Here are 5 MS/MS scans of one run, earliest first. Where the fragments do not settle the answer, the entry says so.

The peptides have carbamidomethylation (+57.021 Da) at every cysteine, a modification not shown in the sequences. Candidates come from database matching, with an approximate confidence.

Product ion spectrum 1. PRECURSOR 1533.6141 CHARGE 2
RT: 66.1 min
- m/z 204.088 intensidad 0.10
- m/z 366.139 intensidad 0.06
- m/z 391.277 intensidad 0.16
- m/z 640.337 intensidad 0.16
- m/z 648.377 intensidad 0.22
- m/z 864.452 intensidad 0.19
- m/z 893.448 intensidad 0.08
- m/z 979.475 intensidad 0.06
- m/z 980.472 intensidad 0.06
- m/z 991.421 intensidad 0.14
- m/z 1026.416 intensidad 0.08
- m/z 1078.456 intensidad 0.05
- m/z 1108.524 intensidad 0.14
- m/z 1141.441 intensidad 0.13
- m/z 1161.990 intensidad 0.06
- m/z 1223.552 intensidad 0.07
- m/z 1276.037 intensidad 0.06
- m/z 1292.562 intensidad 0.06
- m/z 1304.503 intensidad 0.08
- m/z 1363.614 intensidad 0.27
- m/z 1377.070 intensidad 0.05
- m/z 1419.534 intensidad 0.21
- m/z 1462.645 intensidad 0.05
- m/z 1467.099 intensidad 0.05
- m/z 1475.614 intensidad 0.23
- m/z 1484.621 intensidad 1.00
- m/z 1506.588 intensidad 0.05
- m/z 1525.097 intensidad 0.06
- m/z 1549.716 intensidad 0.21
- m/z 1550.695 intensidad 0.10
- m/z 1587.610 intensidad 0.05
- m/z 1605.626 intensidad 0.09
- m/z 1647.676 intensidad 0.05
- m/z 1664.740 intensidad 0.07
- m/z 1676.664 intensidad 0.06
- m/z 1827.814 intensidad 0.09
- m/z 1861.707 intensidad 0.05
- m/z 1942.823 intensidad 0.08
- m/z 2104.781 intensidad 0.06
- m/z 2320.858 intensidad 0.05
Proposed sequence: SQSDLDDQHDYDSVAS[Phospho]DEDTDQEPLR[Label:13C(6)]
Reliability: 0.99
Other contenders: -
Mass error: +4.8 ppm | Protein match: ARF GTPase-activating protein GIT1 (GIT1, Q9Y2X7) | Order not shown by the fragments: S1-H9, S13-V14, T20-D21, Q22-E23, P24-R26
Fragment ions:
- m/z 204.088 intensidad 0.10 ?
- m/z 366.139 intensidad 0.06 ?
- m/z 391.277 intensidad 0.16 y3
- m/z 640.337 intensidad 0.16 ?
- m/z 648.377 intensidad 0.22 y5
- m/z 864.452 intensidad 0.19 y7
- m/z 893.448 intensidad 0.08 ?
- m/z 979.475 intensidad 0.06 y8
- m/z 980.472 intensidad 0.06 y8+i
- m/z 991.421 intensidad 0.14 ?
- m/z 1026.416 intensidad 0.08 b9
- m/z 1078.456 intensidad 0.05 ?
- m/z 1108.524 intensidad 0.14 y9
- m/z 1141.441 intensidad 0.13 b10
- m/z 1161.990 intensidad 0.06 y20-H3PO4(2+)
- m/z 1223.552 intensidad 0.07 y10
- m/z 1276.037 intensidad 0.06 y22-H3PO4(2+)
- m/z 1292.562 intensidad 0.06 y11-H3PO4
- m/z 1304.503 intensidad 0.08 b11
- m/z 1363.614 intensidad 0.27 y12-H3PO4
- m/z 1377.070 intensidad 0.05 y24-H3PO4(2+)
- m/z 1419.534 intensidad 0.21 b12
- m/z 1462.645 intensidad 0.05 ?
- m/z 1467.099 intensidad 0.05 ?
- m/z 1475.614 intensidad 0.23 ?
- m/z 1484.621 intensidad 1.00 precursor-H3PO4(2+)
- m/z 1506.588 intensidad 0.05 ?
- m/z 1525.097 intensidad 0.06 precursor-NH3(2+)
- m/z 1549.716 intensidad 0.21 y14-H3PO4
- m/z 1550.695 intensidad 0.10 ?
- m/z 1587.610 intensidad 0.05 b14-H2O
- m/z 1605.626 intensidad 0.09 b14
- m/z 1647.676 intensidad 0.05 y14
- m/z 1664.740 intensidad 0.07 y15-H3PO4
- m/z 1676.664 intensidad 0.06 b15
- m/z 1827.814 intensidad 0.09 y16-H3PO4
- m/z 1861.707 intensidad 0.05 ?
- m/z 1942.823 intensidad 0.08 y17-H3PO4
- m/z 2104.781 intensidad 0.06 b19-H3PO4
- m/z 2320.858 intensidad 0.05 b21-H3PO4

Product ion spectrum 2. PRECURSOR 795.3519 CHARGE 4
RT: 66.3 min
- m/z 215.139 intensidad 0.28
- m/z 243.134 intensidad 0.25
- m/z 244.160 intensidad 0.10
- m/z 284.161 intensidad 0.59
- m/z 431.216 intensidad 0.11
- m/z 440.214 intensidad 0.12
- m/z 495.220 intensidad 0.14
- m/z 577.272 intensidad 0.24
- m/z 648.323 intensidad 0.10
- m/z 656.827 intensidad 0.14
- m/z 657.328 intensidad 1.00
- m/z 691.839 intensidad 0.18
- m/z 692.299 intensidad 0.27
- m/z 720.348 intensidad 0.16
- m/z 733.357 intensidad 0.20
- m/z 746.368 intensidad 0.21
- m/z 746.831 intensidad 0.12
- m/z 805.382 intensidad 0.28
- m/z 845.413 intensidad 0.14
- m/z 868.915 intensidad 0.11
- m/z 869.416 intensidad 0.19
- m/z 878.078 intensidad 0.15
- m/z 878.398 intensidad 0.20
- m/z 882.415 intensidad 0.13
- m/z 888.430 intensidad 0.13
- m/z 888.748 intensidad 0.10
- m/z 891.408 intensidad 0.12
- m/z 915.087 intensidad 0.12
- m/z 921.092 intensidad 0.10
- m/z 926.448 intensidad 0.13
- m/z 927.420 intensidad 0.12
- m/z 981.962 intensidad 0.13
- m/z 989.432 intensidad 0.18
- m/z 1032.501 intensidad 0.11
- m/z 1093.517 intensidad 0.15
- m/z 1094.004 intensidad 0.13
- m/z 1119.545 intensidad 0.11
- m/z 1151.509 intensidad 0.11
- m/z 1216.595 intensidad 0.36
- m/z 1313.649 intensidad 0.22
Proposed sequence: STLESEK[Label:2H(4)]PGS[Phospho]PEAAETS[Phospho]PPSNIIDHCEK[Label:2H(4)]
Reliability: 0.85
Other contenders: another sequence or form (0.15)
Mass error: +2.6 ppm | Protein match: Remodeling and spacing factor 1 (RSF1, Q96T23) | Order not shown by the fragments: S1-E4, S5-S17, S20-I22, C26-K28
Fragment ions:
- m/z 215.139 intensidad 0.28 internal TL
- m/z 243.134 intensidad 0.25 internal LE
- m/z 244.160 intensidad 0.10 ?
- m/z 284.161 intensidad 0.59 b3-H2O
- m/z 431.216 intensidad 0.11 b4
- m/z 440.214 intensidad 0.12 y3
- m/z 495.220 intensidad 0.14 ?
- m/z 577.272 intensidad 0.24 y4
- m/z 648.323 intensidad 0.10 y11-H2O(2+)
- m/z 656.827 intensidad 0.14 ?
- m/z 657.328 intensidad 1.00 y11(2+)
- m/z 691.839 intensidad 0.18 y12-H3PO4(2+)
- m/z 692.299 intensidad 0.27 y5
- m/z 720.348 intensidad 0.16 ?
- m/z 733.357 intensidad 0.20 ?
- m/z 746.368 intensidad 0.21 ?
- m/z 746.831 intensidad 0.12 ?
- m/z 805.382 intensidad 0.28 y6
- m/z 845.413 intensidad 0.14 ?
- m/z 868.915 intensidad 0.11 ?
- m/z 869.416 intensidad 0.19 ?
- m/z 878.078 intensidad 0.15 ?
- m/z 878.398 intensidad 0.20 ?
- m/z 882.415 intensidad 0.13 ?
- m/z 888.430 intensidad 0.13 ?
- m/z 888.748 intensidad 0.10 ?
- m/z 891.408 intensidad 0.12 ?
- m/z 915.087 intensidad 0.12 ?
- m/z 921.092 intensidad 0.10 ?
- m/z 926.448 intensidad 0.13 ?
- m/z 927.420 intensidad 0.12 ?
- m/z 981.962 intensidad 0.13 ?
- m/z 989.432 intensidad 0.18 ?
- m/z 1032.501 intensidad 0.11 ?
- m/z 1093.517 intensidad 0.15 ?
- m/z 1094.004 intensidad 0.13 ?
- m/z 1119.545 intensidad 0.11 y9
- m/z 1151.509 intensidad 0.11 y21-H3PO4(2+)
- m/z 1216.595 intensidad 0.36 y10
- m/z 1313.649 intensidad 0.22 y11

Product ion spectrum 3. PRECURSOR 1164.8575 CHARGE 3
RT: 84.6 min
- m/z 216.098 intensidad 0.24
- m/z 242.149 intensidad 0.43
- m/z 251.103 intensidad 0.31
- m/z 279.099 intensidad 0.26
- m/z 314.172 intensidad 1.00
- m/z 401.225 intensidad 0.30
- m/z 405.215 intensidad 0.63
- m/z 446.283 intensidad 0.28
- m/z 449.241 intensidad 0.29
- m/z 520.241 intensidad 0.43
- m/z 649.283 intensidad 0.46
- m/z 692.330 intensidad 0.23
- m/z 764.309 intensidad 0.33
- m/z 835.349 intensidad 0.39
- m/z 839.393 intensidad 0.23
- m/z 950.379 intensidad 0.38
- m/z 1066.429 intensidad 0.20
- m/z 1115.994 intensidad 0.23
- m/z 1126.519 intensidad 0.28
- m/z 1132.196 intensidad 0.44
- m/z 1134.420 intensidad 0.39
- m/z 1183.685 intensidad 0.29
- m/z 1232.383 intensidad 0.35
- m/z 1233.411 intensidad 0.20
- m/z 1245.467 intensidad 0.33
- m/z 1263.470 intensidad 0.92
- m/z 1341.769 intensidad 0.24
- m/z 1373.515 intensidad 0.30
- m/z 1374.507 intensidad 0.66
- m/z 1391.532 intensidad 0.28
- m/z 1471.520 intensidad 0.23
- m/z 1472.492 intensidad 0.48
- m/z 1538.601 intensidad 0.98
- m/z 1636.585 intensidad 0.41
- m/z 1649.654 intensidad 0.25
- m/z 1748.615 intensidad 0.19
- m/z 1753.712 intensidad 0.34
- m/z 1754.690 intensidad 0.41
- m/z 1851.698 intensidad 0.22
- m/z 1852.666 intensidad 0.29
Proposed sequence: DSQDASAEQSDHDDEVAS[Phospho]LASASGGFGTK[Label:2H(4)]VPAPR[Label:13C(6)]
Reliability: 0.20
Other contenders: DSQDAS[Phospho]AEQSDHDDEVASLASASGGFGTK[Label:2H(4)]VPAPR[Label:13C(6)] (0.15); DS[Phospho]QDASAEQSDHDDEVASLASASGGFGTK[Label:2H(4)]VPAPR[Label:13C(6)] (0.10); DSQDASAEQS[Phospho]DHDDEVASLASASGGFGTK[Label:2H(4)]VPAPR[Label:13C(6)] (0.10); another sequence or form (0.45)
Fragment ions, taking the likeliest candidate:
- m/z 216.098 intensidad 0.24 ?
- m/z 242.149 intensidad 0.43 ?
- m/z 251.103 intensidad 0.31 ?
- m/z 279.099 intensidad 0.26 ?
- m/z 314.172 intensidad 1.00 ?
- m/z 401.225 intensidad 0.30 ?
- m/z 405.215 intensidad 0.63 ?
- m/z 446.283 intensidad 0.28 y4
- m/z 449.241 intensidad 0.29 ?
- m/z 520.241 intensidad 0.43 ?
- m/z 649.283 intensidad 0.46 ?
- m/z 692.330 intensidad 0.23 ?
- m/z 764.309 intensidad 0.33 ?
- m/z 835.349 intensidad 0.39 ?
- m/z 839.393 intensidad 0.23 ?
- m/z 950.379 intensidad 0.38 ?
- m/z 1066.429 intensidad 0.20 ?
- m/z 1115.994 intensidad 0.23 ?
- m/z 1126.519 intensidad 0.28 ?
- m/z 1132.196 intensidad 0.44 precursor-H3PO4(3+)
- m/z 1134.420 intensidad 0.39 b11
- m/z 1183.685 intensidad 0.29 y12
- m/z 1232.383 intensidad 0.35 ?
- m/z 1233.411 intensidad 0.20 ?
- m/z 1245.467 intensidad 0.33 ?
- m/z 1263.470 intensidad 0.92 ?
- m/z 1341.769 intensidad 0.24 y14
- m/z 1373.515 intensidad 0.30 ?
- m/z 1374.507 intensidad 0.66 ?
- m/z 1391.532 intensidad 0.28 ?
- m/z 1471.520 intensidad 0.23 ?
- m/z 1472.492 intensidad 0.48 ?
- m/z 1538.601 intensidad 0.98 ?
- m/z 1636.585 intensidad 0.41 ?
- m/z 1649.654 intensidad 0.25 ?
- m/z 1748.615 intensidad 0.19 ?
- m/z 1753.712 intensidad 0.34 ?
- m/z 1754.690 intensidad 0.41 ?
- m/z 1851.698 intensidad 0.22 ?
- m/z 1852.666 intensidad 0.29 ?

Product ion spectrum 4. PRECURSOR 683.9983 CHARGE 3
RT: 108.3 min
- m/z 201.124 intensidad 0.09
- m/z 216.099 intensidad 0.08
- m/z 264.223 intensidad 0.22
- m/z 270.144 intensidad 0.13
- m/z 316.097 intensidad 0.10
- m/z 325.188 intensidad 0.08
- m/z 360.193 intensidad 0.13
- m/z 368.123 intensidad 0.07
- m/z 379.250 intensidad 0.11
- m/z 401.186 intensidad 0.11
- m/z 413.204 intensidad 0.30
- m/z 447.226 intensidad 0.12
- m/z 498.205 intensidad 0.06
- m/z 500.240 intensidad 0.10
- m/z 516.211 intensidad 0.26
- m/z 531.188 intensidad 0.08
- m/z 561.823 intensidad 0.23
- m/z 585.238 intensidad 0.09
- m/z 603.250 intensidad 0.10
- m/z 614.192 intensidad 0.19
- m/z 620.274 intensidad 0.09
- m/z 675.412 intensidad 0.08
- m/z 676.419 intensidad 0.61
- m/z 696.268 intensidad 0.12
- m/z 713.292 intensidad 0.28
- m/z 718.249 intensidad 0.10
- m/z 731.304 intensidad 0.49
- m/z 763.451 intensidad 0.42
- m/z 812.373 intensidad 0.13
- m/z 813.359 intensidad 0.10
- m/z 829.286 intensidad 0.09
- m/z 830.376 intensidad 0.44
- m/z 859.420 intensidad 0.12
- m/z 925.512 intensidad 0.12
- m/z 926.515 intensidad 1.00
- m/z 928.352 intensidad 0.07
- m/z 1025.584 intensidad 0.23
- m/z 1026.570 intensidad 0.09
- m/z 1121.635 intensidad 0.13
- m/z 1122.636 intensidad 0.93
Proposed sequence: SLS[Phospho]MDSQVPVYSPSIDLK[Label:2H(4)]
Reliability: 0.75
Other contenders: S[Phospho]LSMDSQVPVYSPSIDLK[Label:2H(4)] (0.25)
Protein match: Zinc finger and BTB domain-containing protein 21 (ZBTB21, Q9ULJ3)
Fragment ions, taking the likeliest candidate:
- m/z 201.124 intensidad 0.09 b2
- m/z 216.099 intensidad 0.08 internal SQ
- m/z 264.223 intensidad 0.22 y2
- m/z 270.144 intensidad 0.13 b3-H3PO4
- m/z 316.097 intensidad 0.10 ?
- m/z 325.188 intensidad 0.08 internal QVP
- m/z 360.193 intensidad 0.13 internal PVY
- m/z 368.123 intensidad 0.07 b3
- m/z 379.250 intensidad 0.11 y3
- m/z 401.186 intensidad 0.11 b4-H3PO4
- m/z 413.204 intensidad 0.30 internal PSID
- m/z 447.226 intensidad 0.12 internal PVYS
- m/z 498.205 intensidad 0.06 ?
- m/z 500.240 intensidad 0.10 ?
- m/z 516.211 intensidad 0.26 b5-H3PO4
- m/z 531.188 intensidad 0.08 ?
- m/z 561.823 intensidad 0.23 y10(2+)
- m/z 585.238 intensidad 0.09 ?
- m/z 603.250 intensidad 0.10 b6-H3PO4
- m/z 614.192 intensidad 0.19 b5
- m/z 620.274 intensidad 0.09 ?
- m/z 675.412 intensidad 0.08 ?
- m/z 676.419 intensidad 0.61 y6
- m/z 696.268 intensidad 0.12 ?
- m/z 713.292 intensidad 0.28 ?
- m/z 718.249 intensidad 0.10 ?
- m/z 731.304 intensidad 0.49 b7-H3PO4
- m/z 763.451 intensidad 0.42 y7
- m/z 812.373 intensidad 0.13 ?
- m/z 813.359 intensidad 0.10 ?
- m/z 829.286 intensidad 0.09 b7
- m/z 830.376 intensidad 0.44 b8-H3PO4
- m/z 859.420 intensidad 0.12 ?
- m/z 925.512 intensidad 0.12 ?
- m/z 926.515 intensidad 1.00 y8
- m/z 928.352 intensidad 0.07 b8
- m/z 1025.584 intensidad 0.23 y9
- m/z 1026.570 intensidad 0.09 ?
- m/z 1121.635 intensidad 0.13 ?
- m/z 1122.636 intensidad 0.93 y10

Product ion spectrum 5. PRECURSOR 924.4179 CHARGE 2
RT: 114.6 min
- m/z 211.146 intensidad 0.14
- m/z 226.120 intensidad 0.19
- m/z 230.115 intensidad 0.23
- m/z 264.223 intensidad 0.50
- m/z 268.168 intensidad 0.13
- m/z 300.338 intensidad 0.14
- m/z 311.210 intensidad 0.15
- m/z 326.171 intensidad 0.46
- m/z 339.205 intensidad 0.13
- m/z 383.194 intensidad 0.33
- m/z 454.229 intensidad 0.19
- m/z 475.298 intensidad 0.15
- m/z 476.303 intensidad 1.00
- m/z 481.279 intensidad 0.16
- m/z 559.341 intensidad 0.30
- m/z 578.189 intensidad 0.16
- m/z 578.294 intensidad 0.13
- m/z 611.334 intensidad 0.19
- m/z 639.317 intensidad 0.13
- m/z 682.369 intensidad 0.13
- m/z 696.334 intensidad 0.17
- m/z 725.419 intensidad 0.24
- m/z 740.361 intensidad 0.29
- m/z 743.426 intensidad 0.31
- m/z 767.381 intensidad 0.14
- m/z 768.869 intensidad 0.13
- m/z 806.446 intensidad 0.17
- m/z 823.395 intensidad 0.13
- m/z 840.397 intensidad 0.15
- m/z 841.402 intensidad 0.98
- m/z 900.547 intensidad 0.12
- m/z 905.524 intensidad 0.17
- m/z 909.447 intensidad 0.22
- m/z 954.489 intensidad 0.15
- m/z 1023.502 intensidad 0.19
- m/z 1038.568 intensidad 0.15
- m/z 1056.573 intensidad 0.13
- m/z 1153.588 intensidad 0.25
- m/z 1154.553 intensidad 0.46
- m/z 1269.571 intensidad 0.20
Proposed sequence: AAAGPLDMS[Phospho]LPST[Phospho]PDIK[Label:2H(4)]
Reliability: 0.95
Other contenders: -
Mass error: +4.6 ppm | Protein match: Cyclic AMP-dependent transcription factor ATF-7 (ATF7, P17544) | Order not shown by the fragments: A1-L6, D7-S9, P11-T13, P14-D15, I16-K17
Fragment ions:
- m/z 211.146 intensidad 0.14 internal PL
- m/z 226.120 intensidad 0.19 internal AGP
- m/z 230.115 intensidad 0.23 ?
- m/z 264.223 intensidad 0.50 y2
- m/z 268.168 intensidad 0.13 internal GPL
- m/z 300.338 intensidad 0.14 ?
- m/z 311.210 intensidad 0.15 ?
- m/z 326.171 intensidad 0.46 internal PLD
- m/z 339.205 intensidad 0.13 internal AGPL
- m/z 383.194 intensidad 0.33 internal GPLD
- m/z 454.229 intensidad 0.19 ?
- m/z 475.298 intensidad 0.15 ?
- m/z 476.303 intensidad 1.00 y4
- m/z 481.279 intensidad 0.16 b6
- m/z 559.341 intensidad 0.30 y5-H3PO4
- m/z 578.189 intensidad 0.16 internal PST[Phospho]PD
- m/z 578.294 intensidad 0.13 b7-H2O
- m/z 611.334 intensidad 0.19 ?
- m/z 639.317 intensidad 0.13 ?
- m/z 682.369 intensidad 0.13 ?
- m/z 696.334 intensidad 0.17 ?
- m/z 725.419 intensidad 0.24 ?
- m/z 740.361 intensidad 0.29 y13-H3PO4(2+)
- m/z 743.426 intensidad 0.31 y7-H3PO4
- m/z 767.381 intensidad 0.14 ?
- m/z 768.869 intensidad 0.13 y14-H3PO4(2+)
- m/z 806.446 intensidad 0.17 ?
- m/z 823.395 intensidad 0.13 y7-H2O
- m/z 840.397 intensidad 0.15 ?
- m/z 841.402 intensidad 0.98 y7
- m/z 900.547 intensidad 0.12 ?
- m/z 905.524 intensidad 0.17 ?
- m/z 909.447 intensidad 0.22 b10-H3PO4
- m/z 954.489 intensidad 0.15 y8
- m/z 1023.502 intensidad 0.19 y9-H3PO4
- m/z 1038.568 intensidad 0.15 ?
- m/z 1056.573 intensidad 0.13 ?
- m/z 1153.588 intensidad 0.25 ?
- m/z 1154.553 intensidad 0.46 y10-H3PO4
- m/z 1269.571 intensidad 0.20 y11-H3PO4

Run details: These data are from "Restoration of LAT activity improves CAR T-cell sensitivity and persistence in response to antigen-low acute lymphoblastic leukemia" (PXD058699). The sample material stems from Homo sapiens. The study asks why CD22BBz CAR T-cells respond poorly to antigen-low leukemia, using SILAC phosphoproteomics. CD22BBz CAR Jurkat cells were co-incubated for 15 minutes with NALM6 cells expressing wild-type or low CD22. Heavy and light CAR-Jurkat cells were mixed per replicate, with label-flip in two of four replicates. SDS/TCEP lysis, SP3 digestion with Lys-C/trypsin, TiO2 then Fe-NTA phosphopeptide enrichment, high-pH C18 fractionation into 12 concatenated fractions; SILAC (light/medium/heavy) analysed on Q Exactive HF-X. The digesting enzyme was trypsin. Setup: Q Exactive HF-X, HCD.